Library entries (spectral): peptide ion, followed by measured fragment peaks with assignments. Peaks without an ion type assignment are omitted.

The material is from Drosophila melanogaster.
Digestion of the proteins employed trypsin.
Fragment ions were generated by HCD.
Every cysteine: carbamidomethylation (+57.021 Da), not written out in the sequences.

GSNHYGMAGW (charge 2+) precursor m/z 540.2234
m/z = 104.053, y = 20, ion = imm(M)
m/z = 110.072, y = 70, ion = imm(H)
m/z = 136.076, y = 39, ion = imm(Y)
m/z = 159.092, y = 55, ion = imm(W)
m/z = 187.087, y = 16, ion = y(1)-H2O
m/z = 205.098, y = 100, ion = y(1)
m/z = 244.109, y = 27, ion = y(2)-H2O
m/z = 262.120, y = 87, ion = y(2)
m/z = 368.169, y = 22, ion = a(4)
m/z = 396.163, y = 24, ion = b(4)
m/z = 559.228, y = 23, ion = b(5)
m/z = 747.290, y = 34, ion = b(7)
m/z = 818.330, y = 40, ion = b(8)
m/z = 875.348, y = 39, ion = b(9)
Match confidence: near certain, 99%